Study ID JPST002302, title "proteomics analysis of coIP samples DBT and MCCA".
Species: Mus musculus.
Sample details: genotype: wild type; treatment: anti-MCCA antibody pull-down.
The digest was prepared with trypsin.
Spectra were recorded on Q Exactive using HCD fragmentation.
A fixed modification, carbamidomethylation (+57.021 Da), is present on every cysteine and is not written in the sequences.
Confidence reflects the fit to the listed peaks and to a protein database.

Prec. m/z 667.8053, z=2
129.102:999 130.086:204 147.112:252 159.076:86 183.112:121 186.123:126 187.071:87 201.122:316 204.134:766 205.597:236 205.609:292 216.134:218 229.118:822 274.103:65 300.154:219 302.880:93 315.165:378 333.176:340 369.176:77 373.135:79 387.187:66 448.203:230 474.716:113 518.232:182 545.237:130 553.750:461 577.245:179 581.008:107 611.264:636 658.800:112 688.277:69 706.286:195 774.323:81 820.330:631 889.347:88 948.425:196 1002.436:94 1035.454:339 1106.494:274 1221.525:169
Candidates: {"IDASKNEEDEGK": "high, 99%"}
Modifications: none
Molecular formula: C53H87N15O25
Mass error: -2.8 ppm
Intensity explained: 90%
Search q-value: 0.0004
Protein: Heterogeneous nuclear ribonucleoprotein D (Hnrnpd, G3X9W0)
Position in protein: 68-79
Measured neutral mass: 1333.596 Da
Stretches of unproven order: none
Ion assignments:
* 147.112 = y1+
* 204.134 = y2+
* 333.176 = y3+
* 448.203 = y4+
* 577.245 = y5+
* 706.286 = y6+
* 820.330 = y7+
* 948.425 = y8+
* 474.716 = y8++
* 1035.454 = y9+
* 518.232 = y9++
* 1106.494 = y10+
* 553.750 = y10++
* 1221.525 = y11+
* 611.264 = y11++
* 229.118 = b2+
* 300.154 = b3+
* 387.187 = b4+
* 315.165 = b6++
* 1002.436 = b9+
* 129.102 = y1-H2O+
* 130.086 = y1-NH3+
* 186.123 = y2-H2O+
* 688.277 = y6-H2O+
* 545.237 = y10-NH3++
* 369.176 = b4-H2O+
* 201.122 = a2+
* 658.800 = p-H2O++
* 159.076 = int(AS)
* 187.071 = int(DA)
* 216.134 = int(SK)
* 274.103 = int(DAS)
* 373.135 = int(NEE)